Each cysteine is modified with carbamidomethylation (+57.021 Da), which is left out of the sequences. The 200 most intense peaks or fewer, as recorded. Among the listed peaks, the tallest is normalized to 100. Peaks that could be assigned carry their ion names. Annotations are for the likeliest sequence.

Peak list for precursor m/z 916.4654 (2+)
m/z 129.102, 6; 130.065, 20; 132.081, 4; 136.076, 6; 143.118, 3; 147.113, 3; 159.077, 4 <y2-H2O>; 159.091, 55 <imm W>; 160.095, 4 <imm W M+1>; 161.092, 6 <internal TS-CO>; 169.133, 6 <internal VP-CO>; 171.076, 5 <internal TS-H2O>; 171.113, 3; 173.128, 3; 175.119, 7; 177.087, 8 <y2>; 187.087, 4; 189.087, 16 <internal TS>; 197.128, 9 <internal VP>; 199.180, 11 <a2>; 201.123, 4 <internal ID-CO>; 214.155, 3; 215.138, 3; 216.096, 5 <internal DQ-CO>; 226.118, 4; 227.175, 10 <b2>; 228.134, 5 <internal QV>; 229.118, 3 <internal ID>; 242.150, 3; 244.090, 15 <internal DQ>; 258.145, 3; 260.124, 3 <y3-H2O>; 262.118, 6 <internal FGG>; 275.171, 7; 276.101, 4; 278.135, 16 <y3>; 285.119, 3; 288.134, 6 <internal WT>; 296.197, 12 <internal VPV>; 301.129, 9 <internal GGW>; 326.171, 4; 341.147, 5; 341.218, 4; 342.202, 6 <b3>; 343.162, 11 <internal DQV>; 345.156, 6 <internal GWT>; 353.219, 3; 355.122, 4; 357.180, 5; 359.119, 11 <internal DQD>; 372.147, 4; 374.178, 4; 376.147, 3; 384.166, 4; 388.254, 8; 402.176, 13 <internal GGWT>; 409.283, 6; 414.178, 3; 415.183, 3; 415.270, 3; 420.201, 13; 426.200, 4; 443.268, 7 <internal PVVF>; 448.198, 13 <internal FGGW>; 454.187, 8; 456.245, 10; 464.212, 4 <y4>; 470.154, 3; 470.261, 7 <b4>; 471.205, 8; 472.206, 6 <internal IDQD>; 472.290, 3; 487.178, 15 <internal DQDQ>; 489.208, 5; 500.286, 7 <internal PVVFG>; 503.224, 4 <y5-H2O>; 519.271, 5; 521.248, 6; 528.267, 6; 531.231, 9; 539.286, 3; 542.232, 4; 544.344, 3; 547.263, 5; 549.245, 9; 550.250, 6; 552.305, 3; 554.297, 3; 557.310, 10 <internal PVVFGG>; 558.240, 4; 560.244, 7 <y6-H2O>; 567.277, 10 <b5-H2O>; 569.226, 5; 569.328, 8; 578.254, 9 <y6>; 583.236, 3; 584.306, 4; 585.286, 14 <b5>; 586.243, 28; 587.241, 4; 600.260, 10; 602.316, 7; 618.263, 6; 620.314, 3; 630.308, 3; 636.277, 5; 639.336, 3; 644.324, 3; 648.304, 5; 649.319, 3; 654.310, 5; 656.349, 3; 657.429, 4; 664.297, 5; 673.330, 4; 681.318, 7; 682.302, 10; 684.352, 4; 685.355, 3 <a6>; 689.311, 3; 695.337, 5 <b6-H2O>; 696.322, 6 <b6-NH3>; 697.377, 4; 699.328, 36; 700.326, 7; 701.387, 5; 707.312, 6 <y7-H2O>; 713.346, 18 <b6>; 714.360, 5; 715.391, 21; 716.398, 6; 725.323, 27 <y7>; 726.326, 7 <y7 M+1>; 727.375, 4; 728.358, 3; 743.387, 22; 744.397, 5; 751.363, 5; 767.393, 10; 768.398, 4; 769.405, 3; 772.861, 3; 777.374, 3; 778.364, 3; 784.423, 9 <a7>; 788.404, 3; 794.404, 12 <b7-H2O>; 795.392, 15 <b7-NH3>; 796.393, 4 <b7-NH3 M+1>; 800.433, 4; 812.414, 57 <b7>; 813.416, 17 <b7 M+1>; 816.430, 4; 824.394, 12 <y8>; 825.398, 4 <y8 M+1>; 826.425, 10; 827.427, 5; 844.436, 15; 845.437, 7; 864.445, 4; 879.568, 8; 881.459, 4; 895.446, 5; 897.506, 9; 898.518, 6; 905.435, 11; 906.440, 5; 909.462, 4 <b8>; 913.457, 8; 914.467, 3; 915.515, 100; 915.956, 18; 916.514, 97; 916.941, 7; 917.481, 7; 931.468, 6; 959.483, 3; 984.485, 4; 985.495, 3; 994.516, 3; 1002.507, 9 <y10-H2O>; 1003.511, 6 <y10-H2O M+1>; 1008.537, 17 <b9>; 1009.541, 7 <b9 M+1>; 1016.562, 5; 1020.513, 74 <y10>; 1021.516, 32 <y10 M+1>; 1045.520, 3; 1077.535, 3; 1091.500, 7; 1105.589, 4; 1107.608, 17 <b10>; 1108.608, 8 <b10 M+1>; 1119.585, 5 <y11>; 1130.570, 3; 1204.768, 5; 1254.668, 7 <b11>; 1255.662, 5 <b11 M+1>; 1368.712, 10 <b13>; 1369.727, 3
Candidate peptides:
* LIDQDQVPVVFGGWTSA (confident)
PTMs: none
Elemental formula: C84H126N20O26
Theoretical neutral mass: 1830.9152 Da
Mass error: +0.6 ppm
Bond coverage: 13 of 16
Measured neutral mass: 1830.916 Da
Peptide ends: one end was not made by the enzyme

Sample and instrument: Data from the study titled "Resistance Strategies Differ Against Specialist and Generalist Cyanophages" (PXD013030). Conditions of this sample: organism: Synechococcus; treatment: cyanophage infection. The peptides result from digestion with trypsin. MS instrument: Q Exactive | fragmentation: HCD.